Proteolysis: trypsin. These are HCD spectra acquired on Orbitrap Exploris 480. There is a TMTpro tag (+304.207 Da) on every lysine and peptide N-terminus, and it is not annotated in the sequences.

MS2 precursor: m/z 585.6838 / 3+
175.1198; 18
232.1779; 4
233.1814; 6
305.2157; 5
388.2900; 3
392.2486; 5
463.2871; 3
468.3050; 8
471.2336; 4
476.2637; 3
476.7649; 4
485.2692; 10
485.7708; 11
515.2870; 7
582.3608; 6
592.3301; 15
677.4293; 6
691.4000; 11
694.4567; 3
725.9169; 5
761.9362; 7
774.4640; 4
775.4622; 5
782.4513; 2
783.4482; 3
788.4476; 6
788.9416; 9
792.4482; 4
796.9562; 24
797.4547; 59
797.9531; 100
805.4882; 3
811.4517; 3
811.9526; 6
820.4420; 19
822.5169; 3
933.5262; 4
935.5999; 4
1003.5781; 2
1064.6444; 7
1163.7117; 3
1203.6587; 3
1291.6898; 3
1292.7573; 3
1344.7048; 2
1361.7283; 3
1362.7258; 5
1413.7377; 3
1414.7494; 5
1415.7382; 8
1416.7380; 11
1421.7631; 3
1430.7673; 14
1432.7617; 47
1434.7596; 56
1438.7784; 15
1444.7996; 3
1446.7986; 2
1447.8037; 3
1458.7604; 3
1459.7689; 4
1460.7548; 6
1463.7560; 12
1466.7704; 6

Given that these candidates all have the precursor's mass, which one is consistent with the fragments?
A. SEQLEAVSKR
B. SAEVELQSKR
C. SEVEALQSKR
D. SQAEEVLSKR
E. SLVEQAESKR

Candidate B. Counting the matched b and y ions gives 3 for A, 15 for B, 8 for C, 3 for D and 3 for E.

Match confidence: 99%
Identified fragments: 175.1198 is y1, 305.2157 is tag ion, 392.2486 is b1, 463.2871 is b2, 468.3050 is y5^2+, 582.3608 is y7^2+, 592.3301 is b3, 677.4293 is y3-NH3, 691.4000 is b4, 694.4567 is y3, 782.4513 is b9-NH3^2+, 792.4482 is a5, 805.4882 is y4-NH3, 820.4420 is b5, 822.5169 is y4, 933.5262 is b6, 935.5999 is y5, 1064.6444 is y6, 1163.7117 is y7, 1292.7573 is y8